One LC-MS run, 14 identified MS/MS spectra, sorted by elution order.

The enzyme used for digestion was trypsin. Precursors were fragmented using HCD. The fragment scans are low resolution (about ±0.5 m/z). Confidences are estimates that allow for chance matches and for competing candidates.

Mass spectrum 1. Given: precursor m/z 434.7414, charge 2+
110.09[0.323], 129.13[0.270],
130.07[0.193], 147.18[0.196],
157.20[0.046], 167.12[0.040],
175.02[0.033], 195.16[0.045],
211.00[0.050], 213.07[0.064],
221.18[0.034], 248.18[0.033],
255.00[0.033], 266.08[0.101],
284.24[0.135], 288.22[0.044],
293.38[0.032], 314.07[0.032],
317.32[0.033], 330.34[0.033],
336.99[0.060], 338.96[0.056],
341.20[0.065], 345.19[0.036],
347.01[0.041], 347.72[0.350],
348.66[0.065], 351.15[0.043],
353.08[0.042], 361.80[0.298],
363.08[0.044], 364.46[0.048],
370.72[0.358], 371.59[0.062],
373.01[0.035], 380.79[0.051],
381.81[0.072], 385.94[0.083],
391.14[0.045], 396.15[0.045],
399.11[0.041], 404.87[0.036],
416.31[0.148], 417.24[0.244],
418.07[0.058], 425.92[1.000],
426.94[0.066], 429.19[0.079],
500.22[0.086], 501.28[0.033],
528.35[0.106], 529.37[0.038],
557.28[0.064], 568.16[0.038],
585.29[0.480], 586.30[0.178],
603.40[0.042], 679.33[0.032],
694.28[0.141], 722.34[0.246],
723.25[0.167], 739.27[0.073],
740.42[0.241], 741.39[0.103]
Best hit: RGSQVGHK
Certainty: 99%
Intensity explained: 52%
Annotated peaks: imm H = 110.09, a1 or y1-18 = 129.13, y1 = 147.18, y2 = 284.24, y3 = 341.20, y7-18^2+ = 347.72, b7^2+ = 361.80, precursor-18^2+ = 425.92, b4 = 429.19, b5 = 528.35, b5 13C = 529.37, a6 = 557.28, b6 = 585.29, b6 13C = 586.30, b7 = 722.34

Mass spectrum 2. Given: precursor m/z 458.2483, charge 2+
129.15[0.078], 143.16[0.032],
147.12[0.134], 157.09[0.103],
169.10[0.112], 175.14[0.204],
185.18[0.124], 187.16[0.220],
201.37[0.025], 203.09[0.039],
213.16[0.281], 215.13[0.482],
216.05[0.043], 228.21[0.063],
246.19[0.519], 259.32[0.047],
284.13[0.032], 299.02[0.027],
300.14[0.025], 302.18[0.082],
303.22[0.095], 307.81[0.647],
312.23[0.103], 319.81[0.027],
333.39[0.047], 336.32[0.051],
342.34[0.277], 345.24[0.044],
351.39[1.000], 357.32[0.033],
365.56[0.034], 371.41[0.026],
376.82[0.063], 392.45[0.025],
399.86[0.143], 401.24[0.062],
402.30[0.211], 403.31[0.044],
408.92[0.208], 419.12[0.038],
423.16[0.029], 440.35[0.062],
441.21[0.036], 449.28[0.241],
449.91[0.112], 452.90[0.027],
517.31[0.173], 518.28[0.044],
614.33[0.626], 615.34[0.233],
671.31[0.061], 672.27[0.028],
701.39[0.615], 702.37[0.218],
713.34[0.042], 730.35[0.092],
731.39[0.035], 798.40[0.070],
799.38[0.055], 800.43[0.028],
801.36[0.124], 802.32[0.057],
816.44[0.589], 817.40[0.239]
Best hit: VDSPDVKR
Certainty: 99%
Intensity explained: 71%
Annotated peaks: y1-18 = 157.09, y1 = 175.14, a2 = 187.16, b2 = 215.13, y4^2+ = 259.32, b3-18 = 284.13, b3 = 302.18, y2 = 303.22, y5^2+ = 307.81, y6-18^2+ = 342.34, y6^2+ = 351.39, y7-18^2+ = 399.86, y3 = 402.30, y3 13C = 403.31, y7^2+ = 408.92, precursor-18^2+ = 449.28, y4 = 517.31, y4 13C = 518.28, y5 = 614.33, y5 13C = 615.34, y6 = 701.39, y6 13C = 702.37, y7-18 = 798.40, y7 = 816.44, y7 13C = 817.40

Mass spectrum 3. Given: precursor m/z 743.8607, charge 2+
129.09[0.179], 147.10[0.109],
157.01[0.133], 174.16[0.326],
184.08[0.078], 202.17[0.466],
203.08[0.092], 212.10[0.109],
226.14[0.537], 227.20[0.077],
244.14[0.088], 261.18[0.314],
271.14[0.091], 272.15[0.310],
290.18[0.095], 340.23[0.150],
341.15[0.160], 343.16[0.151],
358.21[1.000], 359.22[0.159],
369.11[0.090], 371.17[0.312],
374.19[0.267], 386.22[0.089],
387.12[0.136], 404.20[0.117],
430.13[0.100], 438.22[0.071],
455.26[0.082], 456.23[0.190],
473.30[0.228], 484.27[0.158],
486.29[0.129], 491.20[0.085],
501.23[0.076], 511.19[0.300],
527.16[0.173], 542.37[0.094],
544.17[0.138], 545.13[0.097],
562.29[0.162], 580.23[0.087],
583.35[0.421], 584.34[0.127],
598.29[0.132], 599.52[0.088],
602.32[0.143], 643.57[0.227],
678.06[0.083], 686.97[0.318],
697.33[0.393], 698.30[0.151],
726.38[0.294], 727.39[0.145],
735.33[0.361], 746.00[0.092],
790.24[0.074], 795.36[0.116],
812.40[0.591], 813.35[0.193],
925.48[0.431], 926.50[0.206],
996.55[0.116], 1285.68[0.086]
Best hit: NSSDSAIDNPKPNK
Certainty: 99%
Intensity explained: 66%
Annotated peaks: y1-18 = 129.09, y1 = 147.10, a2 = 174.16, b2-18 = 184.08, b2 = 202.17, y2-17 = 244.14, y2 = 261.18, b3-18 = 271.14, b3-17 = 272.15, y3-18 = 340.23, y3-17 = 341.15, y3 = 358.21, y3 13C = 359.22, b4-18 = 386.22, b4-17 = 387.12, b4 = 404.20, y4 = 486.29, b5 = 491.20, b10^2+ = 501.23, y10^2+ = 542.37, b6-18 = 544.17, b6 = 562.29, y5 = 583.35, y5 13C = 584.34, y12^2+ = 643.57, y13^2+ = 686.97, y6 = 697.33, y6 13C = 698.30, precursor-18^2+ = 735.33, b8 = 790.24, y7-17 = 795.36, y7 = 812.40, y7 13C = 813.35, y8 = 925.48, y8 13C = 926.50, y9 = 996.55, y12 = 1285.68

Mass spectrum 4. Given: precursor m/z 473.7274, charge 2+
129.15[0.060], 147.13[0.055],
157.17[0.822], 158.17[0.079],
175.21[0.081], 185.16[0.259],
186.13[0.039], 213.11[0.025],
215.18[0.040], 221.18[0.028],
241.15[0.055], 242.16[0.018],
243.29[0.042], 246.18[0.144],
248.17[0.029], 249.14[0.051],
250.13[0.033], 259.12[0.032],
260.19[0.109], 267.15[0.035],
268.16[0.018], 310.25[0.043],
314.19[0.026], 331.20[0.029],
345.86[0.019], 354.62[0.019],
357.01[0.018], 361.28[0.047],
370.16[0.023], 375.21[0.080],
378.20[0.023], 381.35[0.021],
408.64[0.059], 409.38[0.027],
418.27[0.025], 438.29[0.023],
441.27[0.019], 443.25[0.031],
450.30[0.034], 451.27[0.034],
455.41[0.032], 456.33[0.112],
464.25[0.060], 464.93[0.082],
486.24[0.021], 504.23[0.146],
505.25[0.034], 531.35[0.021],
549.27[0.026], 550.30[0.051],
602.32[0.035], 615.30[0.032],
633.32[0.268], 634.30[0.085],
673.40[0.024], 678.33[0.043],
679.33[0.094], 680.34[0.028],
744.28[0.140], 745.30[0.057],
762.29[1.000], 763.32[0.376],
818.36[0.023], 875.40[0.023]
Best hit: AIEEEEAR
Certainty: 99%
Intensity explained: 67%
Annotated peaks: a2 = 157.17, y1 = 175.21, b2 = 185.16, y2 = 246.18, b3 = 314.19, y3 = 375.21, b4 = 443.25, precursor-18^2+ = 464.93, y4-18 = 486.24, y4 = 504.23, y4 13C = 505.25, y5-18 = 615.30, y5 = 633.32, y5 13C = 634.30, y6-18 or a7 = 744.28, y6 = 762.29, y6 13C = 763.32, y7 = 875.40

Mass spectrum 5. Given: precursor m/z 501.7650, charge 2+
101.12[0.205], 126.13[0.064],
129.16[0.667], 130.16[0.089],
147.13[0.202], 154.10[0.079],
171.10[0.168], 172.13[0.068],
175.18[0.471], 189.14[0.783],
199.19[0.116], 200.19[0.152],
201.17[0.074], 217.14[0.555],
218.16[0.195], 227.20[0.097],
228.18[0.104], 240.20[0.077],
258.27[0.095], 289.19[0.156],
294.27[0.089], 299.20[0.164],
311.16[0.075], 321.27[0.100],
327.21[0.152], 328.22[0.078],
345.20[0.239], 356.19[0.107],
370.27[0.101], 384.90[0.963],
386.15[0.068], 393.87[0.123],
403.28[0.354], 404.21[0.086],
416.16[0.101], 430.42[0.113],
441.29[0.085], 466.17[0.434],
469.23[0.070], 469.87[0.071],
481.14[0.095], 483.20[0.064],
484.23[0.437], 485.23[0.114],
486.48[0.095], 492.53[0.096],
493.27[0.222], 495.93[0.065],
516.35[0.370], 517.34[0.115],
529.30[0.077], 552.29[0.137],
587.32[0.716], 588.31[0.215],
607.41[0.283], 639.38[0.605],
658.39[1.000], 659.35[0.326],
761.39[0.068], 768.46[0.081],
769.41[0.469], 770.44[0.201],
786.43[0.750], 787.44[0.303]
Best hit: SEQAALNAAK
Certainty: 99%
Intensity explained: 53%
Annotated peaks: y1-18 = 129.16, y1 = 147.13, a2 = 189.14, b2-18 = 199.19, y2-18 = 200.19, b2 = 217.14, y2 = 218.16, y3 = 289.19, y6^2+ = 294.27, b3-18 = 327.21, b3 = 345.20, y8^2+ = 393.87, y4 = 403.28, y4 13C = 404.21, b4 = 416.16, b5-18 = 469.23, y5 = 516.35, y5 13C = 517.34, y6 = 587.32, y6 13C = 588.31, y7 = 658.39, y7 13C = 659.35, b8-17 or y8-18 = 768.46, y8 = 786.43, y8 13C = 787.44

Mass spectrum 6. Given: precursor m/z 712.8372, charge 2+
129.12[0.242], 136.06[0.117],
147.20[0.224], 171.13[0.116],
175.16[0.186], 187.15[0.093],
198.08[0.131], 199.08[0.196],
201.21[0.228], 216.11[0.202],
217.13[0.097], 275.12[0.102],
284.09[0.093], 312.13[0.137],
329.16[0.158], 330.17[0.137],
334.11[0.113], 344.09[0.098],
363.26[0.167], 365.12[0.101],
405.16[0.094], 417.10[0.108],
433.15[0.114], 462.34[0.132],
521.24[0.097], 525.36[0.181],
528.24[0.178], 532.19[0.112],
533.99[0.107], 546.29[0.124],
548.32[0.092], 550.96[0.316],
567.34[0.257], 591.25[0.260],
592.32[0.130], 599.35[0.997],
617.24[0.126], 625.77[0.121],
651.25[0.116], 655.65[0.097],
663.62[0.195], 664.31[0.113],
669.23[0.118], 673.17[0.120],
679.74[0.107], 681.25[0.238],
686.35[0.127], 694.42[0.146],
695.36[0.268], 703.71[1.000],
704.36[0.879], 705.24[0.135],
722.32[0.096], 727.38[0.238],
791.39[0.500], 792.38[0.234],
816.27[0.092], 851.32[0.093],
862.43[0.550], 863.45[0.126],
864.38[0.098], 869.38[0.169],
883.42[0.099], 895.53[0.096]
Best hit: QSMSEASLEVTSR
Certainty: 99%
Intensity explained: 43%
Annotated peaks: y1 = 175.16, b2-18 = 198.08, b2-17 = 199.08, b2 = 216.11, b3-18 = 329.16, y3 = 363.26, b4-17 = 417.10, y4 = 462.34, y5 = 591.25, y5 13C = 592.32, b6-17 = 617.24, y6-18 = 686.35, precursor-18^2+ = 703.71, y6 = 704.36, y6 13C = 705.24, y7 = 791.39, y7 13C = 792.38, y8 = 862.43, y8 13C = 863.45

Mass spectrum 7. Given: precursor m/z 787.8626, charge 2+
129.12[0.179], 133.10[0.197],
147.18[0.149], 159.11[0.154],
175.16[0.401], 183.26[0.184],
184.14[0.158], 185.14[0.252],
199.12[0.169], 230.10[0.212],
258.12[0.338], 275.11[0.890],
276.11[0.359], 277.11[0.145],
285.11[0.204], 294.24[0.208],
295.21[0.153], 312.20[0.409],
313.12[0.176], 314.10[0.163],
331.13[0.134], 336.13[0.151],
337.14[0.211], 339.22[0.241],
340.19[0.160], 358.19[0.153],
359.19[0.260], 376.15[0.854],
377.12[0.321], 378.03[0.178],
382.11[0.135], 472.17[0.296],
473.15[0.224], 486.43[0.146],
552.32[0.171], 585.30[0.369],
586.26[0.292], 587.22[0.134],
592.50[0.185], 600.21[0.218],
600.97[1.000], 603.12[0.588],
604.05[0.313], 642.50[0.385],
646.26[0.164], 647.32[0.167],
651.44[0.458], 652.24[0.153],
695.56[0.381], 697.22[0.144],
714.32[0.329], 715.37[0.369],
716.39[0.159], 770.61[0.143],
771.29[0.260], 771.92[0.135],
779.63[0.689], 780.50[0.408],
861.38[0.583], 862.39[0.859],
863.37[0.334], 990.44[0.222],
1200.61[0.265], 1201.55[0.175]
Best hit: C[+57.0215]NTPLQFELC[+57.0215]HR
Certainty: 99%
Intensity explained: 35%
Annotated peaks: a1 = 133.10, y1 = 175.16, b2-17 = 258.12, b2 = 275.11, y2-18 = 294.24, y2 = 312.20, b3-18 = 358.19, b3-17 = 359.19, b3 = 376.15, y3 = 472.17, b4 = 473.15, y4 = 585.30, b5 = 586.26, b5 13C = 587.22, y9^2+ = 600.21, b6-17 or y5-17 = 697.22, y5 or b6 = 714.32, y6 = 861.38, b8 = 990.44

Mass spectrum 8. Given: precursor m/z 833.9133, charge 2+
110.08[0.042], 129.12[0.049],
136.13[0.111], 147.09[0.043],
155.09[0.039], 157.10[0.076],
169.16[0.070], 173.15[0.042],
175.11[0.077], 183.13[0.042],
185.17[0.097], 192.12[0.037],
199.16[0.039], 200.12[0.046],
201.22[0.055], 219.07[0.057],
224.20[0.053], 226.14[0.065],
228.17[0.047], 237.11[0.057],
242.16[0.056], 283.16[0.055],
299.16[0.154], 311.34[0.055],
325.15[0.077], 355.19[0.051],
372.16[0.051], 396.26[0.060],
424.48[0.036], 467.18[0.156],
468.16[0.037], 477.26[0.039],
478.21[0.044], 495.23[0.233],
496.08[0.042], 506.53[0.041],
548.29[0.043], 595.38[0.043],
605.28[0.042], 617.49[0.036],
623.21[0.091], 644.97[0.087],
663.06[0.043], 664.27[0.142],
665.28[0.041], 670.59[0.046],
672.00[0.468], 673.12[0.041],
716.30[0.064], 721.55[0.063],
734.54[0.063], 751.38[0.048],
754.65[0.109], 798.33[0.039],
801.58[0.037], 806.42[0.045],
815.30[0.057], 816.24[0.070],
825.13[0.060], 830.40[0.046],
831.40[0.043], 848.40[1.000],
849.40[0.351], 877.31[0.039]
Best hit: [-17.0265]-QNVPSGGPVPSPQTYR
Certainty: 90%
Intensity explained: 48%
Annotated peaks: imm Y = 136.13, y1-18 = 157.10, y1 = 175.11, b2 = 226.14, b3 = 325.15, b6-18 = 548.29, b7-18 = 605.28, b7 = 623.21, y5 = 664.27, y5 13C = 665.28, y13^2+ = 672.00, y6 = 751.38, y7-18 = 830.40, y7 = 848.40, y7 13C = 849.40

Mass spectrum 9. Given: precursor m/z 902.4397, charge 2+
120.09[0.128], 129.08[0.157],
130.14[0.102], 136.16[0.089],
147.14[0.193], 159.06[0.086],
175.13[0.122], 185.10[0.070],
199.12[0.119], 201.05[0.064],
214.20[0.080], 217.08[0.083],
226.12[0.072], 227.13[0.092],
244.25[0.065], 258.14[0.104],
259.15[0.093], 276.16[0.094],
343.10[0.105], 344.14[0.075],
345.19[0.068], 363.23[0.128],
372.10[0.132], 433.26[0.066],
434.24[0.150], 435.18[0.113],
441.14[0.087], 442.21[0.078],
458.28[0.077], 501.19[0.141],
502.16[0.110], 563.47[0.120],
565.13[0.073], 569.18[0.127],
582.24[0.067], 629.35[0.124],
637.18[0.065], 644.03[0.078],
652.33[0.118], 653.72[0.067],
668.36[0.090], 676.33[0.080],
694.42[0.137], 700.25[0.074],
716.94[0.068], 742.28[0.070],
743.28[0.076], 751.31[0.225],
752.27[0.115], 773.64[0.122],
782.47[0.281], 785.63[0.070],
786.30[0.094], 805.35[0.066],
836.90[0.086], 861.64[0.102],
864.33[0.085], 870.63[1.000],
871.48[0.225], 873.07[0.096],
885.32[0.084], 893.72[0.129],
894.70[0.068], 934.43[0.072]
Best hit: [-17.0265]-QM[+15.9949]LEQLKEEIEASEK
Certainty: 99%
Intensity explained: 44%
Annotated peaks: y1-18 = 129.08, y1 = 147.14, y2-18 = 258.14, y2 = 276.16, y3 = 363.23, b3 = 372.10, y4 = 434.24, b4 = 501.19, y5 = 563.47, b5 = 629.35, y11^2+ = 652.33, y6 = 676.33, y12^2+ = 716.94, b6 = 742.28, y13^2+ = 773.64, y7 = 805.35, b7 = 870.63, b7 13C = 871.48, precursor-18^2+ = 893.72, y8 = 934.43

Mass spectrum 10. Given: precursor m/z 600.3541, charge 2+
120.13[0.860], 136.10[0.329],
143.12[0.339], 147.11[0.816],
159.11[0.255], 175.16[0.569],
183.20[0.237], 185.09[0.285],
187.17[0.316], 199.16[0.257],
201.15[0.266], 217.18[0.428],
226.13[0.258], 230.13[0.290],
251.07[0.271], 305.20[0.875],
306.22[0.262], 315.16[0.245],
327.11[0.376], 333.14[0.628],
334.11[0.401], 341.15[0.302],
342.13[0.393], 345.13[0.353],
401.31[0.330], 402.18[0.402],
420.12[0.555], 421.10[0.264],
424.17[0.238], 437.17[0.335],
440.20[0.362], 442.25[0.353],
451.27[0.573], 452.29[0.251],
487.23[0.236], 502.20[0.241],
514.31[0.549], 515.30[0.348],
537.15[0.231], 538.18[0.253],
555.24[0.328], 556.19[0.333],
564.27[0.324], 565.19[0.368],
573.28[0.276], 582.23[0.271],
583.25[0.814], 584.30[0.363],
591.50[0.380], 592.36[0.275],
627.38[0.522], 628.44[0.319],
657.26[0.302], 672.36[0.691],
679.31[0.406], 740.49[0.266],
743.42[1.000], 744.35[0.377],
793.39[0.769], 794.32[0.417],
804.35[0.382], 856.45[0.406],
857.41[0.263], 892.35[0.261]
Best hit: ENDTLIIIIR
Certainty: 99%
Intensity explained: 14%
Annotated peaks: y1 = 175.16, b2-18 = 226.13, b3-18 = 341.15, y3 = 401.31, y4 = 514.31, b5 = 573.28, precursor-18^2+ = 591.50, y5 = 627.38, y6 = 740.49

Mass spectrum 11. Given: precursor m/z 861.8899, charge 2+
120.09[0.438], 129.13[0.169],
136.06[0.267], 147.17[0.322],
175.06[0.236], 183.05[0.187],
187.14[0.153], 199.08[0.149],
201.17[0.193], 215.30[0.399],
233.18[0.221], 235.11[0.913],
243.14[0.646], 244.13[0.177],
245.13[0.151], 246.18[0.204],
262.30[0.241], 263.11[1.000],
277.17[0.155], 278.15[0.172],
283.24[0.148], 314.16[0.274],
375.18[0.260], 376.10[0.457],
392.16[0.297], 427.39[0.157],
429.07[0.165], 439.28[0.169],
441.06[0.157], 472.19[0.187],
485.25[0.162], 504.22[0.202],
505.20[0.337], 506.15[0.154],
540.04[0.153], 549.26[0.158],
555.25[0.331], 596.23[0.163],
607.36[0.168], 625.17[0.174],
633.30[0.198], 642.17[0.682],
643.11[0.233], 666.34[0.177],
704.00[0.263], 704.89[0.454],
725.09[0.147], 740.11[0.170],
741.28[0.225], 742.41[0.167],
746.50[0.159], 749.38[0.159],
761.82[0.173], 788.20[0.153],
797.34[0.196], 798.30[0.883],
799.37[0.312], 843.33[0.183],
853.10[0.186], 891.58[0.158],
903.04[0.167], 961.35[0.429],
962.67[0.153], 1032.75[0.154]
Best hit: DFLEADAYGVSYNMK
Certainty: 99%
Intensity explained: 47%
Annotated peaks: imm F = 120.09, y1-18 = 129.13, imm Y = 136.06, y1 = 147.17, a2 = 235.11, b2 = 263.11, y2 = 278.15, b3 = 376.10, y3 = 392.16, b4 = 505.20, b4 13C = 506.15, y4 = 555.25, y5-17 = 625.17, y5 = 642.17, y5 13C = 643.11, y6 = 741.28, y7 = 798.30, y7 13C = 799.37, precursor-18^2+ = 853.10, y8 = 961.35

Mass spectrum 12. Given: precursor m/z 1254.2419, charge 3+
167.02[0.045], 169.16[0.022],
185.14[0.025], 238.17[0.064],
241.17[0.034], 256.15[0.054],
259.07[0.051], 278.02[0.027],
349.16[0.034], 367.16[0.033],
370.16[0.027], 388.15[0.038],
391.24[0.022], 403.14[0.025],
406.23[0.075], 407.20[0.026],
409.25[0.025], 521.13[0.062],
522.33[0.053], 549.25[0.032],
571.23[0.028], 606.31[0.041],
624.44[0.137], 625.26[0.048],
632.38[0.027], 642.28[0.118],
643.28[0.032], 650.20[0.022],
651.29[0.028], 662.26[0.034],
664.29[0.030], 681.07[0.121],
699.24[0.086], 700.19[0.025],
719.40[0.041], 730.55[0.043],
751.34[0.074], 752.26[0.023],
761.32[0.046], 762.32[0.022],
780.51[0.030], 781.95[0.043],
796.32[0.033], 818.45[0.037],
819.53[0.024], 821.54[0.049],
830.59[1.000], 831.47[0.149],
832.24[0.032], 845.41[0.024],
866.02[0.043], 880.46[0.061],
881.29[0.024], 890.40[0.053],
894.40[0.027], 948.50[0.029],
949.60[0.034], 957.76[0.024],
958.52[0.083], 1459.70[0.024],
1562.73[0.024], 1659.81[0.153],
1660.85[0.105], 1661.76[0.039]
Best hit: EGESPAAGPPPQELVEEEPSAPPTLLEEETEDGSDK
Certainty: 90%
Intensity explained: 62%
Annotated peaks: b2-18 = 169.16, y3 = 349.16, y4-18 = 388.15, b4 = 403.14, y4 = 406.23, y4 13C = 407.20, y5 = 521.13, b6 = 571.23, b13^2+ = 624.44, b7 = 642.28, b7 13C = 643.28, y6 = 650.20, b14^2+ = 681.07, b8 = 699.24, b8 13C = 700.19, y7 = 751.34, y7 13C = 752.26, y14^2+ = 781.95, b9 = 796.32, y15^2+ = 830.59, y16^2+ = 866.02, y8 = 880.46, y8 13C = 881.29, b15 = 1459.70, y14 = 1562.73, y15 = 1659.81, y15 13C = 1660.85

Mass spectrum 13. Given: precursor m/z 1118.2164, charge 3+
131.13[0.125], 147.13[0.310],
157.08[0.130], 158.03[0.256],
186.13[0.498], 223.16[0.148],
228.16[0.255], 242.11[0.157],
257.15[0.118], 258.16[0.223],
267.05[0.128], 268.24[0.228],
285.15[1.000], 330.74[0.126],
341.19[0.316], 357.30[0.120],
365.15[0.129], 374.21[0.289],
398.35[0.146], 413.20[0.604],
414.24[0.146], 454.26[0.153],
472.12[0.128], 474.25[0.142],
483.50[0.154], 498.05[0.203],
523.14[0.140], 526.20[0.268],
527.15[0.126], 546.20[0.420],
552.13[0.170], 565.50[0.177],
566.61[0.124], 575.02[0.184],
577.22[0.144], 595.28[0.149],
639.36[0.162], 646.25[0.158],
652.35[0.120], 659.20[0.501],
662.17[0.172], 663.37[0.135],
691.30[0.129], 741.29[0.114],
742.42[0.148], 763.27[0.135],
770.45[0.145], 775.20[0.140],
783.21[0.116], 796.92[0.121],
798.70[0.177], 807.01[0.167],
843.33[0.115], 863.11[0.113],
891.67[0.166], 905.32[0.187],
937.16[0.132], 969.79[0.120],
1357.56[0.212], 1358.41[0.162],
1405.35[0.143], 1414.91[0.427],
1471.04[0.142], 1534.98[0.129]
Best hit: NAVQIISSALDTDNESTKDTENTFVLGDVQK
Certainty: 90%
Intensity explained: 49%
Annotated peaks: y1 = 147.13, a2 = 158.03, b2 = 186.13, a3 or y2-18 = 257.15, y2-17 = 258.16, b3-18 = 267.05, b3 = 285.15, y3 = 374.21, b4 = 413.20, b4 13C = 414.24, y4-17 = 472.12, b5 = 526.20, b5 13C = 527.15, y5 = 546.20, b6 = 639.36, y6 = 659.20, y7-17 = 741.29, y16^2+ = 891.67, y8 = 905.32, y25^2+ = 1357.56, y26-18^2+ = 1405.35, y27^2+ = 1471.04, y28^2+ = 1534.98

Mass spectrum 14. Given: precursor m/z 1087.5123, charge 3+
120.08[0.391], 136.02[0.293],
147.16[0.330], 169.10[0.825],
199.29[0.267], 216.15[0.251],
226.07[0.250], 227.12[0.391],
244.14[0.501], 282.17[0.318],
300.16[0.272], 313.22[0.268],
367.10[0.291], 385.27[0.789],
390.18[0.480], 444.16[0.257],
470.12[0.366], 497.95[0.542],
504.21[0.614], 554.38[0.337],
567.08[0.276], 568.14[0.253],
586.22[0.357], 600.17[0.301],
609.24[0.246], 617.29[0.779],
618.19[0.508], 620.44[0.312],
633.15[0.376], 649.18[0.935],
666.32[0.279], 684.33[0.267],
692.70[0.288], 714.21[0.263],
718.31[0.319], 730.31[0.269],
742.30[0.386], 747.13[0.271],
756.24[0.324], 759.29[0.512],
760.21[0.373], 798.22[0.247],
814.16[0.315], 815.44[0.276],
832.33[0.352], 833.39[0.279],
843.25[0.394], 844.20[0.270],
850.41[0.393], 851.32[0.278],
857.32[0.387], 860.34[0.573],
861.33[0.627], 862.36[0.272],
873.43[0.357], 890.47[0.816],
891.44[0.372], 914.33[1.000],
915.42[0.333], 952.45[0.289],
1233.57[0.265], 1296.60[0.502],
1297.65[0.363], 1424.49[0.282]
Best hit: NEPEYNISQPGTEIFNMPAITGTGLM[+15.9949]TYR
Certainty: 90%
Intensity explained: 32%
Annotated peaks: imm F = 120.08, imm Y = 136.02, a2 = 216.15, b2-18 = 226.07, b2 = 244.14, a3 = 313.22, b4 = 470.12, y4 = 586.22, b5 = 633.15, y13^2+ = 714.21, b6-17 or b13^2+ = 730.31, b6 = 747.13, y6 = 756.24, b7-17 = 843.25, b7-17 13C = 844.20, y7 = 857.32, b7 or b15^2+ = 860.34, y8 = 914.33, y8 13C = 915.42, y12 = 1296.60, y12 13C = 1297.65